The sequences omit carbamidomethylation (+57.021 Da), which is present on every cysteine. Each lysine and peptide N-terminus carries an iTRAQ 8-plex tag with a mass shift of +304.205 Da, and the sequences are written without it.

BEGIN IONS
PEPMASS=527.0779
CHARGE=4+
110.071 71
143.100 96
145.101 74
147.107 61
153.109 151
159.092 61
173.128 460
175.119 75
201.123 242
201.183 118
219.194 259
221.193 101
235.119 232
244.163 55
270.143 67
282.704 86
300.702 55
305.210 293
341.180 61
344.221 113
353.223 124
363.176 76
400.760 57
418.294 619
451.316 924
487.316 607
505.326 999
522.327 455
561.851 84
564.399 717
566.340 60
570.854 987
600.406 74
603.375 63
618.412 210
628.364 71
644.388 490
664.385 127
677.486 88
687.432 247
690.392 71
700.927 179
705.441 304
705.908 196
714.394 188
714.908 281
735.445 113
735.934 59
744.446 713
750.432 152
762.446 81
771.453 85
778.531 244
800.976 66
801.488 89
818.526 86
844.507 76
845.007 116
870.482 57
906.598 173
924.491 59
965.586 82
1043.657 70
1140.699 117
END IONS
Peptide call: LSISIFPHQTILK
Assignment confidence: 99%
Modifications: only the fixed ones
Elemental formula: C85[13C]14H165N23[15N]2O24
Theoretical neutral mass: 2104.2870 Da
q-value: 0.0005
Source protein: Mitochondrial carrier protein (PHATRDRAFT_39648, B7G988)
Order not fixed by the main ion series: none
Explained peaks: 110.071 (H immonium); 173.128 (SI-28 internal); 201.123 (SI internal); 235.119 (PH internal); 282.704 (y2^2); 305.210 (tag ion); 363.176 (PHQ internal); 418.294 (b1); 451.316 (y1); 487.316 (b2-18); 505.326 (b2); 522.327 (y6^2); 561.851 (y7-18^2); 564.399 (y2); 570.854 (y7^2); 600.406 (b3-18); 618.412 (b3); 644.388 (y8^2); 664.385 (b9^2); 677.486 (y3); 687.432 (b4-18); 690.392 (PHQTIL internal); 700.927 (y9^2); 705.441 (b4); 705.908 (b10-18^2); 714.908 (b10^2); 735.445 (y10-18^2); 735.934 (y10-17^2); 744.446 (y10^2); 762.446 (b11-18^2); 771.453 (b11^2); 778.531 (y4); 818.526 (b5); 844.507 (y12^2); 845.007 (y12^2+i); 906.598 (y5); 965.586 (b6); 1043.657 (y6); 1140.699 (y7)

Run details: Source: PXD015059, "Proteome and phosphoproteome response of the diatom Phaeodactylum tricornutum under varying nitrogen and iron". The sample was sourced from Phaeodactylum tricornutum. Enzyme: trypsin. Instrument of acquisition: LTQ Orbitrap Velos.